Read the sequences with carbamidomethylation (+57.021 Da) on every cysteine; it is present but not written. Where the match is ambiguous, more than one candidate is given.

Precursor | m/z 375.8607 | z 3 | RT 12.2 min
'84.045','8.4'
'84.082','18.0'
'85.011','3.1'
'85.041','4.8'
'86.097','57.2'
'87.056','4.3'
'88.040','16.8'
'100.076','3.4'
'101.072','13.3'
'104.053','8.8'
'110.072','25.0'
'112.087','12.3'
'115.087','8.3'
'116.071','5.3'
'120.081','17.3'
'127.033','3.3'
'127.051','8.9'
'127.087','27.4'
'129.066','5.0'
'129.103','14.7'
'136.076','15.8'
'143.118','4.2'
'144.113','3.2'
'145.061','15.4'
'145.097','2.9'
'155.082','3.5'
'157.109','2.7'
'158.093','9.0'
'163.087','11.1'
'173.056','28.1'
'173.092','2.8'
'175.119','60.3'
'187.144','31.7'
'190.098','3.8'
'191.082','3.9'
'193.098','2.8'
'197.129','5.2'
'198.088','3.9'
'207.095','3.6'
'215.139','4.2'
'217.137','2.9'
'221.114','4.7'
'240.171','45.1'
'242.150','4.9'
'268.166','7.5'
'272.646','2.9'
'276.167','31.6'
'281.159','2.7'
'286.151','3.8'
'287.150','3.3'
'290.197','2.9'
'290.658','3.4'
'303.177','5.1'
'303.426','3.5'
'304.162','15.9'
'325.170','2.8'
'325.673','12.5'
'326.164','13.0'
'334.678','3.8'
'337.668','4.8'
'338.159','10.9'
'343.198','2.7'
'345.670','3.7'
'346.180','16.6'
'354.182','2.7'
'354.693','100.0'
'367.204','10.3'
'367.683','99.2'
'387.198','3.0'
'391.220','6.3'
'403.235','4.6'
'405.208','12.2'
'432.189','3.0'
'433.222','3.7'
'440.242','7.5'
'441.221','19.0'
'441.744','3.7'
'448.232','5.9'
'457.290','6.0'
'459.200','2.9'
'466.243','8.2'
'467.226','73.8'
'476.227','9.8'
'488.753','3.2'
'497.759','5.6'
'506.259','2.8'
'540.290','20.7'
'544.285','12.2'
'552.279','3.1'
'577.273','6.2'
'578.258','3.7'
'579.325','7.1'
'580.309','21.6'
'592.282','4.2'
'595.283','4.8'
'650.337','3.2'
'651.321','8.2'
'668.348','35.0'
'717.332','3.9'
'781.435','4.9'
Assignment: DGATIQVHER
ID confidence: very high, 99%
Mods: none
Chemical formula: C46H76N16O17
Precursor mass error: +2.5 ppm
Bond coverage: 8 of 9
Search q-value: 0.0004
Source protein: histidine kinase (NITINOP_1175, A0A0S4KUP7)
Organism: Candidatus Nitrospira
Observed mass: 1124.560 Da
Labelled peaks:
m/z 84.045: imm E-H2O
m/z 86.097: imm L/I
m/z 88.040: a1
m/z 101.072: imm Q
m/z 110.072: imm H
m/z 112.087: imm R-NH3
m/z 145.061: a2
m/z 157.109: y1-H2O
m/z 158.093: y1-NH3
m/z 173.056: b2
m/z 175.119: y1
m/z 221.114: y3²⁺
m/z 286.151: y2-H2O
m/z 304.162: y2
m/z 325.673: y5-H2O²⁺
m/z 326.164: y5-NH3²⁺
m/z 334.678: y5²⁺
m/z 343.198: int. TIQ
m/z 391.220: y6²⁺
m/z 441.221: y3
m/z 441.744: y7²⁺
m/z 467.226: b9-H2O²⁺
m/z 476.227: b9²⁺
m/z 540.290: y4
m/z 650.337: y5-H2O
m/z 651.321: y5-NH3
m/z 668.348: y5
m/z 781.435: y6

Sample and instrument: Organism(s): Candidatus Nitrospira inopinata. The proteins underwent trypsin digestion. The instrument in this experiment was Q Exactive HF; ions were fragmented by HCD.